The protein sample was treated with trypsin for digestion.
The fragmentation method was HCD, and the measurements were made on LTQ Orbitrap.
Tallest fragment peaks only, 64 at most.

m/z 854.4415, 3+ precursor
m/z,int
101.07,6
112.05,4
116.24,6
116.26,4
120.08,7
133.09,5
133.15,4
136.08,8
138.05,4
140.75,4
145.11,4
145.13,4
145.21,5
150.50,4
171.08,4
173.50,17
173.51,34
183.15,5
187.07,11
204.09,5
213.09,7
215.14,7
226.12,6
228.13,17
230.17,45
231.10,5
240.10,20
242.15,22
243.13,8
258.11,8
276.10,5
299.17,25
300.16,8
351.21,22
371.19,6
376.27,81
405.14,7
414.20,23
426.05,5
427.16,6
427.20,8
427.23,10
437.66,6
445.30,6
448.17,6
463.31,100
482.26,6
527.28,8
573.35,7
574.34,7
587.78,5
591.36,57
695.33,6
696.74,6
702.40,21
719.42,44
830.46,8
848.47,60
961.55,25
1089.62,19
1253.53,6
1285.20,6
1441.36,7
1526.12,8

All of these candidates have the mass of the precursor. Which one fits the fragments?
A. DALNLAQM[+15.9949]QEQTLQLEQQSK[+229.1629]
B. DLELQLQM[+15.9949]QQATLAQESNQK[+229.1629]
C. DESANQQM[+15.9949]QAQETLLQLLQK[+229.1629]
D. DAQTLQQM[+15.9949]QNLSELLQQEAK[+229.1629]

Option A: DALNLAQM[+15.9949]QEQTLQLEQQSK[+229.1629].

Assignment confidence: 99%
Fragment matches: 101.07 (immonium Q); 187.07 (b2); 215.14 (internal TL); 228.13 (internal LN); 230.17 (whole tag); 240.10 (internal QE-H2O); 242.15 (internal LQ); 243.13 (internal LE); 258.11 (internal QE); 276.10 (internal QM[+15.9949]); 299.17 (internal ALN); 300.16 (b3); 351.21 (y4-H2O^2+); 371.19 (internal QLE); 376.27 (y1); 405.14 (internal M[+15.9949]QE); 414.20 (b4); 427.23 (internal NLAQ); 445.30 (y2-H2O); 463.31 (y2); 527.28 (b5); 573.35 (y3-H2O); 574.34 (y3-NH3); 591.36 (y3); 702.40 (y4-NH3); 719.42 (y4); 830.46 (y5-H2O); 848.47 (y5); 961.55 (y6); 1089.62 (y7)